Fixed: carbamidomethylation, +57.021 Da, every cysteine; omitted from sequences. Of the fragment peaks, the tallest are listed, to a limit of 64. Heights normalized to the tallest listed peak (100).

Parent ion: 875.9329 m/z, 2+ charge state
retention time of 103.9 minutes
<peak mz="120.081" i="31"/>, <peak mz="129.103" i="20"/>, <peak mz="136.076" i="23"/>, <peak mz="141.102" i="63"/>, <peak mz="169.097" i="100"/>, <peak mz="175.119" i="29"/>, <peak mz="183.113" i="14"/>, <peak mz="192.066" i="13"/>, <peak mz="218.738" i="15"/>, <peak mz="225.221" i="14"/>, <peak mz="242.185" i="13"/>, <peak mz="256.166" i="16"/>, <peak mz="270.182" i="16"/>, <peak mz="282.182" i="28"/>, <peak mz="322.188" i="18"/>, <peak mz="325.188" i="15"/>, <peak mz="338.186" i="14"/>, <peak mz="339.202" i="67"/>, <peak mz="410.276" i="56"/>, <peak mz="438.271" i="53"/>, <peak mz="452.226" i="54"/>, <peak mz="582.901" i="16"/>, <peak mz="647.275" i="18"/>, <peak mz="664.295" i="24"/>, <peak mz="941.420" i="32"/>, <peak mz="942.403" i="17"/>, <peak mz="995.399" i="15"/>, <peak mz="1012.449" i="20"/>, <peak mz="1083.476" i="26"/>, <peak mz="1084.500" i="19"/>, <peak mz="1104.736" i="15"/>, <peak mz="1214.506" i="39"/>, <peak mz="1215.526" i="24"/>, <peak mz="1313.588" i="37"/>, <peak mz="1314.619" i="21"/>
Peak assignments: 169.10: b2+; 339.20: b4+; 141.10: a2+; 410.28: a5+; 452.23: y3+; 438.27: b5+; 1214.51: y11+; 1313.59: y12+; 941.42: y8+; 175.12: y1+; 282.18: b3+; 1083.48: y10+; 664.30: y5+; 136.08: Imm-Y; 1012.45: y9+; 647.28: y5-NH3+; 256.17: int(GVV); 270.18: int(LGV); 338.19: y2+
First choice: PALGVVMAAGGYPDNYR (very strong, 99%)
Mods: none
Formula: C78H119N21O23S
Precursor mass error: +0.2 ppm
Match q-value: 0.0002
Taxon: Proteus mirabilis
Stretches of unproven order: P1-A2, G10-Y12, P13-D14

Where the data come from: Organisms in this study: Candida albicans and Proteus mirabilis HI4320. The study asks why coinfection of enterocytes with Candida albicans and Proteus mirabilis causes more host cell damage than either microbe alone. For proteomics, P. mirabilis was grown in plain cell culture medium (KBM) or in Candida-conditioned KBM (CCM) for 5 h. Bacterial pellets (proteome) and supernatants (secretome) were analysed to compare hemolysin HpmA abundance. Experimental condition: strain: HI4320; medium: KBM cell culture medium; treatment: none (unconditioned medium); time: 5 h. Cleaved with trypsin. Instrument of acquisition: Q Exactive HF.